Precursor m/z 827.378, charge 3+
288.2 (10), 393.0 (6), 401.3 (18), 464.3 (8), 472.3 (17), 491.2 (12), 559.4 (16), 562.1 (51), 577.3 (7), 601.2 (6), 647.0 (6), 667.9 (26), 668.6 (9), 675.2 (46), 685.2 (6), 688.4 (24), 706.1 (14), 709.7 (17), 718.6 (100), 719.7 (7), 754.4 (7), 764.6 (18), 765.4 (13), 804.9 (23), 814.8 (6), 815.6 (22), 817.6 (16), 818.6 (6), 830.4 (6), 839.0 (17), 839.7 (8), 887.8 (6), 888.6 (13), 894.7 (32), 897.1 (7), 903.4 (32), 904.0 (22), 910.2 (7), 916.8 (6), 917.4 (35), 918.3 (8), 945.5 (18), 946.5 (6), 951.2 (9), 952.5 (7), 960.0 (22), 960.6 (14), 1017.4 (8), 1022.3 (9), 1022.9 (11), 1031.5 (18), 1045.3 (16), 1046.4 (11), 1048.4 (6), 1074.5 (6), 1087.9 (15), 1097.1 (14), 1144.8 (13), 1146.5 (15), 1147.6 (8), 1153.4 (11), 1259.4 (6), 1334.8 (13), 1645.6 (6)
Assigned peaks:
ion	m/z
y2 +LR	288.2
y3 +I	401.3
y4 +A	472.3
y5 +S	559.4
y6 +E	688.4
y7 +E	817.6
y8 +A	888.6
y9 +G	945.5
y10 +E	1074.5
y12 +PY	1334.8
y12^2+	667.9
y13^2+ +T	718.6
y15^2+ +LQ	839.0
y16^2+ +E	903.4
y17^2+ +L	960.0
b4	491.2
b5 +A	562.1
b6 +L	675.2
b8 +EL	917.4
b9 +Q	1045.3
b10 +T	1146.5
b16^2+	897.1
b20^2+	1097.1
b21^2+ +L	1153.4
y16-H2O^2+	894.7
y17-H2O^2+	951.2
b4-H3PO4	393.0
b5-H3PO4	464.3
b6-H3PO4	577.3
b15-H2O	1645.6
b16-H2O^2+	887.8
b17-H2O^2+	952.5
b19-H2O^2+	1031.5
b21-H2O^2+	1144.8
a9	1017.4
b20-H2O^2+ or y20-H3PO4^2+	1087.9
y7 M+1	818.6
b8 M+1	918.3
y9 M+1	946.5
b9 M+1	1046.4
b10 M+1	1147.6
Putative peptide: (-17.03)-QPS(+79.97)DALELQTPYEGAEESAILR, probability 99%
Modifications: cyclisation to pyroglutamate on the N-terminus and phosphorylation on S3 | Monoisotopic mass: 2479.1156 Da | Bond coverage: 17 of 21 | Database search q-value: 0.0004 | Stretches of unproven order: Q1-D4, P11-Y12

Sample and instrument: The sample: organism: Chlamydomonas reinhardtii; material: cells; genotype: wild type; medium: photoautotrophic, nitrogen-deficient, air with 5% CO2. The digesting enzyme was trypsin. Tandem mass spectra were obtained on LTQ Orbitrap. Fragment m/z values are accurate only to about 0.5.